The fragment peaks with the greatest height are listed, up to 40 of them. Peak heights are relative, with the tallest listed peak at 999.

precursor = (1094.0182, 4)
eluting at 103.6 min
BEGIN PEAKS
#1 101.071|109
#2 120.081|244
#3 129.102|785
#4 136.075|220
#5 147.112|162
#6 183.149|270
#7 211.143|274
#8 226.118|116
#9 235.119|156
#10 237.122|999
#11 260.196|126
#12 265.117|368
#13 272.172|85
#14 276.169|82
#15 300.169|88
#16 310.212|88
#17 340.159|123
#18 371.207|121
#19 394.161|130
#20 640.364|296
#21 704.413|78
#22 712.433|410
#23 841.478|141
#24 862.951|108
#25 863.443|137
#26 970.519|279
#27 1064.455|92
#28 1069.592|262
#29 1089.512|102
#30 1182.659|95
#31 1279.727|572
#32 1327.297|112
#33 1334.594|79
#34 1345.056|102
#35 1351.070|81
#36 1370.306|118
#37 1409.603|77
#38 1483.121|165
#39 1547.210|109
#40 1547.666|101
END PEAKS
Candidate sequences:
#1 TYETTLEKCCAAADPHECYAKVFDEFKPLVEEPQNLIK (confidence 90%)
Calculated mass: 4372.0742 Da | Mass error: -7.0 ppm | Bond coverage: 11 of 37 | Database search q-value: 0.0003 | Taxon: Homo sapiens | Stretches of unproven order: T1-Y2, T4-F26, P33-L36
Interpreted peaks: [(101.071, "Q immonium"), (120.081, "F immonium"), (129.102, "y1-H2O"), (136.075, "Y immonium"), (147.112, "y1"), (183.149, "int(PL-CO)"), (211.143, "int(PL)"), (226.118, "int(PQ)"), (235.119, "int(PH)"), (237.122, "a2"), (260.196, "y2"), (265.117, "b2"), (276.169, "int(FK)"), (310.212, "int(PLV)"), (340.159, "int(PQN)"), (394.161, "b3"), (640.364, "y11++"), (704.413, "y12++"), (712.433, "y6"), (841.478, "y7"), (970.519, "y8"), (1069.592, "y9"), (1089.512, "precursor-H2O++++"), (1182.659, "y10"), (1279.727, "y11"), (1327.297, "y35+++"), (1370.306, "y36+++"), (1547.666, "b27++")]

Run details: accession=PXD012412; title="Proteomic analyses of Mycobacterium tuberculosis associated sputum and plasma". The study's record names Mycobacterium tuberculosis and Homo sapiens. Experimental condition: extract: FASP tryptic digest. Proteins were proteolysed with trypsin. How were the spectra acquired? On Q Exactive, using HCD.